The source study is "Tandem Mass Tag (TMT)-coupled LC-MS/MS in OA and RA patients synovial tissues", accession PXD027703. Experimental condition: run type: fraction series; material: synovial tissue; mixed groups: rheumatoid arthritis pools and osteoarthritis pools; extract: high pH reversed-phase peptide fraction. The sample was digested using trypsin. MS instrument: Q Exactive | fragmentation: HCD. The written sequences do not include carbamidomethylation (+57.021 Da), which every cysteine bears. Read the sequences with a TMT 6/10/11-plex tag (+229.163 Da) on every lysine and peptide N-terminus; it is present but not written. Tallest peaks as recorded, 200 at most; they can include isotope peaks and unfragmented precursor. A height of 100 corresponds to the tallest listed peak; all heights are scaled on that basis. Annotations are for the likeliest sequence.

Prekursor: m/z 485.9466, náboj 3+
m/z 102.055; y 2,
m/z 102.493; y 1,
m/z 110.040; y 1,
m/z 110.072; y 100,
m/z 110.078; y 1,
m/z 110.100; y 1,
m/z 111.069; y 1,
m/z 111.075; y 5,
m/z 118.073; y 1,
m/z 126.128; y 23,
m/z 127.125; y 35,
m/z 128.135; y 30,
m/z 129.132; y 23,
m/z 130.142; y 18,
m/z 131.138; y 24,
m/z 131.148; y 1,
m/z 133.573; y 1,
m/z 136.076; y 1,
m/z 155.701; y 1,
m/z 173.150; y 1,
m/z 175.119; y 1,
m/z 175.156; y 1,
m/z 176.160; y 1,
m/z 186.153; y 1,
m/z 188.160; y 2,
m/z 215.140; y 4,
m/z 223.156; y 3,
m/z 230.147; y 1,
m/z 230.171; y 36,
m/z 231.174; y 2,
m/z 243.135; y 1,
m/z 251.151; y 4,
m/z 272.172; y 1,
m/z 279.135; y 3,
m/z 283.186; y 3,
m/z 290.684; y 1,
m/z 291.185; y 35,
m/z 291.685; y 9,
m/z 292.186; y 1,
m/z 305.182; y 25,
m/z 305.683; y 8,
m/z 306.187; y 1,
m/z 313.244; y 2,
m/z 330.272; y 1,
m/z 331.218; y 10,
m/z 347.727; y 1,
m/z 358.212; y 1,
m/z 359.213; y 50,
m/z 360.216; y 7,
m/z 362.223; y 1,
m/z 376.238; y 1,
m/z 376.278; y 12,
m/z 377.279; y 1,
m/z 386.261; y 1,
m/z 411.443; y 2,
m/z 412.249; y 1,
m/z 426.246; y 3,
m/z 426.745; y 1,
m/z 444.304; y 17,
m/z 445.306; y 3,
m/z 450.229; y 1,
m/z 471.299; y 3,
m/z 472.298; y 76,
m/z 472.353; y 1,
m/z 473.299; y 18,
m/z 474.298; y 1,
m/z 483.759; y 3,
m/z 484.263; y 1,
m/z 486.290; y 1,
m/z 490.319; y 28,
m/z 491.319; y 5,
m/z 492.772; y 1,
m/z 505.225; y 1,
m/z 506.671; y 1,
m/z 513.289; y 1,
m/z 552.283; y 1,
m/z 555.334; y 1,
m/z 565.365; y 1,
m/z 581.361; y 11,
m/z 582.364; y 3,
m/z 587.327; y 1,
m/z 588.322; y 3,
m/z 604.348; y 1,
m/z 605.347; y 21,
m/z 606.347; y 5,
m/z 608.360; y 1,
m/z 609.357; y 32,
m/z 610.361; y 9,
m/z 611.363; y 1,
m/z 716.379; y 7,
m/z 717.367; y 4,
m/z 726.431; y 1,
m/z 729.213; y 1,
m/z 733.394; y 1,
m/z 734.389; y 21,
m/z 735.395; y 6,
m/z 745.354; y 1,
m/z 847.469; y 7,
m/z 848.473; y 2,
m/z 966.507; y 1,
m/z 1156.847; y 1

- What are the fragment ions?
  - y1 +K, 376.28
- y2 +N, 490.32
- y3 +N(+0.98), 605.35
- y4 +E, 734.39
- y5 +L, 847.47
- y6^2+ +H, 492.77
- b1 +E, 359.21
- b2 +I, 472.30
- b3 +H, 609.36
- b3^2+, 305.18
- b5^2+ +LE, 426.25
- b6 +N(+0.98), 966.51
- b6^2+, 483.76
- y3-NH3, 588.32
- y4-H2O, 716.38
- y4-NH3, 717.37
- a1, 331.22
- a2, 444.30
- a3, 581.36
- internal LE-CO, 215.14
- internal IH-CO, 223.16
- internal LE, 243.14
- internal IH, 251.15
- imm(E), 102.06
- imm(H), 110.07
- intact tag, 230.17
- tag reporter, 126.13
- tag reporter, 127.13
- tag reporter, 128.14
- tag reporter, 129.13
- tag reporter, 130.14
- tag reporter, 131.14
- tag reporter, 131.15
- intact tag iso1, 231.17
- b3^2+ iso1, 305.68
- b3^2+ iso2, 306.19
- b1 iso1, 360.22
- y1 iso1, 377.28
- b5^2+ iso1, 426.75
- a2 iso1, 445.31
- b2 iso1, 473.30
- b2 iso2, 474.30
- b6^2+ iso1, 484.26
- y2 iso1, 491.32
- a3 iso1, 582.36
- y3 iso1, 606.35
- b3 iso1, 610.36
- b3 iso2, 611.36
- y4 iso1, 735.40
- y5 iso1, 848.47

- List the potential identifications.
  * EIHLEN(+0.98)NK: secure, 99%

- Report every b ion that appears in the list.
  b1, b2, b3, b5 and b6.

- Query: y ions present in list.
  y1, y2, y3, y4, y5 and y6.

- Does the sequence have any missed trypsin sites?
  Count: 0.